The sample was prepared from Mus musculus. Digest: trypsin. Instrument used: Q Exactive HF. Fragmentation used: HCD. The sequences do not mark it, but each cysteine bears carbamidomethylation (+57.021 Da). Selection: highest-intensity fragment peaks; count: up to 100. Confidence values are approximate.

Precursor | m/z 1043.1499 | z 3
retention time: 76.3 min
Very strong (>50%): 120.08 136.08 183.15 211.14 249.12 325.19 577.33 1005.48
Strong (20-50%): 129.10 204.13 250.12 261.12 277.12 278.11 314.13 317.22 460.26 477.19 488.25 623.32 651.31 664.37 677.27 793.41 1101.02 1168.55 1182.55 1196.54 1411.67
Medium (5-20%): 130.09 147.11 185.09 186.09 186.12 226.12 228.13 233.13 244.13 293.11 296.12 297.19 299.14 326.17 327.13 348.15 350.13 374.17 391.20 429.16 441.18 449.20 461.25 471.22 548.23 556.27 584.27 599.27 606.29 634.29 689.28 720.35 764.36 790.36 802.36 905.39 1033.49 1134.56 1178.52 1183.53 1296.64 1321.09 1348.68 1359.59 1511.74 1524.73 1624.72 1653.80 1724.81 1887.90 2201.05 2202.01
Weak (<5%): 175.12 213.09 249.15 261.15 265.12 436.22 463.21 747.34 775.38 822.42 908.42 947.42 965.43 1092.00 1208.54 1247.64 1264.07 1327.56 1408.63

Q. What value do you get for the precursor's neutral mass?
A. By the relation M = (m/z − 1.00728) × 3, M is 3126.428 Da.

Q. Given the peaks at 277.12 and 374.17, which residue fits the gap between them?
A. A residue mass of 97.05, that of proline (P), matches the observed gap of 97.05.

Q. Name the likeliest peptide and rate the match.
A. FEPLNYYPSEYAEIDKYPDESPYIGK 0.99

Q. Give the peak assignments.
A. 147.11 [y1]; 204.13 [y2]; 317.22 [y3]; 577.33 [y5]; 664.37 [y6]; 793.41 [y7]; 908.42 [y8]; 1005.48 [y9]; 1168.55 [y10]; 1296.64 [y11]; 1411.67 [y12]; 1653.80 [y14]; 1724.81 [y15]; 1887.90 [y16]; 2201.05 [y19]; 1101.02 [y19 2+]; 1182.55 [y20 2+]; 1264.07 [y21 2+]; 1321.09 [y22 2+]; 277.12 [b2]; 374.17 [b3]; 764.36 [b6]; 129.10 [y1-H2O]; 130.09 [y1-NH3]; 186.12 [y2-H2O]; 1092.00 [y19-H2O 2+]; 584.27 [b5-NH3]; 747.34 [b6-NH3]; 2202.01 [b18-H2O]; 249.12 [a2]; 183.15 [int. PL-CO]; 185.09 [int. PS]; 211.14 [int. PL]; 213.09 [int. PD]; 228.13 [int. LN]; 233.13 [int. YP-CO]; 244.13 [int. DK]; 250.12 [int. NY-CO]; 261.12 [int. YP]; 265.12 [int. EY-CO]; 278.11 [int. NY]; 293.11 [int. EY]; 296.12 [int. PSE-H2O]; 299.14 [int. YY-CO]; 314.13 [int. PSE]; 325.19 [int. PLN]; 327.13 [int. YY]; 348.15 [int. YPS]; 429.16 [int. PDES]; 441.18 [int. NYY]; 477.19 [int. YPSE]; 488.25 [int. PLNY]; 548.23 [int. PSEYA]; 651.31 [int. PLNYY]; 677.27 [int. PSEYAE]; 689.28 [int. PDESPY]; 120.08 [immonium F]; 136.08 [immonium Y]

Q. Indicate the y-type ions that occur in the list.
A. y1, y2, y3, y5, y6, y7, y8, y9, y10, y11, y12, y14, y15, y16, y19, y20, y21 and y22.